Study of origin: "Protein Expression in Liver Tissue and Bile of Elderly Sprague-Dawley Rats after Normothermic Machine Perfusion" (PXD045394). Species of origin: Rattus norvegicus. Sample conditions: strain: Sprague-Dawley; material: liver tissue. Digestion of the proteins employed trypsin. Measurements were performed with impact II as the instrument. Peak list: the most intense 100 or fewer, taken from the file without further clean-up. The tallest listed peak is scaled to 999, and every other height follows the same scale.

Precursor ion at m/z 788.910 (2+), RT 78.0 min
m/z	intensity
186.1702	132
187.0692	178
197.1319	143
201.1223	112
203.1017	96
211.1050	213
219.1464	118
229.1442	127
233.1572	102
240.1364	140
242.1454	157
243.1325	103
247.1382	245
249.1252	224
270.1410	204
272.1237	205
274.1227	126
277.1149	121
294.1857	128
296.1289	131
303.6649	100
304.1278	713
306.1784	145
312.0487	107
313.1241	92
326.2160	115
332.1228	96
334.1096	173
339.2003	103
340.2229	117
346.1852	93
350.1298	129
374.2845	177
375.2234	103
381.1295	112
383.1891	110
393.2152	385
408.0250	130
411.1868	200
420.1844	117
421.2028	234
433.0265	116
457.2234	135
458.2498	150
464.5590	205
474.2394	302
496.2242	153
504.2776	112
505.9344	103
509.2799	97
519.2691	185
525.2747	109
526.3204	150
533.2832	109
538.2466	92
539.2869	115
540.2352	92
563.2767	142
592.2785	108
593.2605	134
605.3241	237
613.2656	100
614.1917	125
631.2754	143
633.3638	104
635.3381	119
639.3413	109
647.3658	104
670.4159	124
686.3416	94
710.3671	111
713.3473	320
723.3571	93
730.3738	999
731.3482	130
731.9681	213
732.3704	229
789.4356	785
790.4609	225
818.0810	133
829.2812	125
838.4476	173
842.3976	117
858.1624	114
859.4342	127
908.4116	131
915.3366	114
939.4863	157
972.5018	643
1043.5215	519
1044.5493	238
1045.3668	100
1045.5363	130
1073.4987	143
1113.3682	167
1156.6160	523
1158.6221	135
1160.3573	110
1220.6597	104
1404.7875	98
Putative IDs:
1. SSFVLALEPELESR (favoured, 80%)
2. other (outside chance, 20%)
Peaks accounted for: y4 = 504.2776, y6 = 730.3738, y8 = 972.5018, y9 = 1043.5215, y10 = 1156.6160, b4 = 421.2028, b6 = 605.3241, y6-NH3 = 713.3473, y7-NH3 = 842.3976, b3-H2O = 304.1278